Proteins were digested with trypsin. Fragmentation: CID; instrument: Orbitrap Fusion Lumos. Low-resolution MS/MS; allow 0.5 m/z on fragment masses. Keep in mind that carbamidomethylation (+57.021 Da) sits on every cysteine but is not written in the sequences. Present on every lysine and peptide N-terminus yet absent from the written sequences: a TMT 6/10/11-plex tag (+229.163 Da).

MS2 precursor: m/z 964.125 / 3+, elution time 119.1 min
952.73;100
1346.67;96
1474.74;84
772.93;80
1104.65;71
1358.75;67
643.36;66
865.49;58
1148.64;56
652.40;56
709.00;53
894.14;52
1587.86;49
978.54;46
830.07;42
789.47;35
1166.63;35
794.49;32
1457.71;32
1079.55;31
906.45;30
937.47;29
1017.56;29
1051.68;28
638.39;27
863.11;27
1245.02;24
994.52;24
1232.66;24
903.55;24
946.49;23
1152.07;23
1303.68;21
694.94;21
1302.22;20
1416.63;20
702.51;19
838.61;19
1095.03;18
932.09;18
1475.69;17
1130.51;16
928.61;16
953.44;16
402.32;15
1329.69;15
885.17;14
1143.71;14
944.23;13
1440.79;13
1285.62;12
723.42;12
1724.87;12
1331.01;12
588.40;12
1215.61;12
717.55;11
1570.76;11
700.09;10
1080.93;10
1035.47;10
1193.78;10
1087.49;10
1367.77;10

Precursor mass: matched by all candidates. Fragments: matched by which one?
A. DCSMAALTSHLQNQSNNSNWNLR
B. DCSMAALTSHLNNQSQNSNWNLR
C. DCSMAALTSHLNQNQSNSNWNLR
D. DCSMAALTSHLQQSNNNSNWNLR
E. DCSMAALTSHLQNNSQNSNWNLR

A

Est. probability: 0.99
Peak annotations: 402.32 = y3 | 588.40 = y4 | 638.39 = y16+++ | 652.40 = b10++ | 700.09 = b11-H2O++ or y18+++ | 702.51 = y5 | 709.00 = b11++ | 723.42 = b4 | 772.93 = b12++ | 789.47 = y6 | 794.49 = y13++ or b5 | 830.07 = b13++ | 863.11 = y14++ | 865.49 = b6 | 885.17 = b14-H2O++ | 894.14 = b14++ | 903.55 = y7 | 906.45 = y15++ | 928.61 = b15-H2O++ | 937.47 = b15++ | 978.54 = b7 | 994.52 = b16++ | 1017.56 = y8 | 1051.68 = b17++ | 1079.55 = b8 | 1087.49 = y9-NH3 | 1095.03 = b18++ | 1104.65 = y9 | 1148.64 = b9-H2O | 1152.07 = b19++ | 1166.63 = b9 | 1193.78 = y21++ | 1215.61 = y10-NH3 | 1232.66 = y10 | 1245.02 = b20++ | 1285.62 = b10-H2O | 1302.22 = b21++ | 1303.68 = b10 | 1329.69 = y11-NH3 | 1346.67 = y11 | 1358.75 = b22++ | 1416.63 = b11 | 1474.74 = y12 | 1475.69 = y12 isotope | 1587.86 = y13 | 1724.87 = y14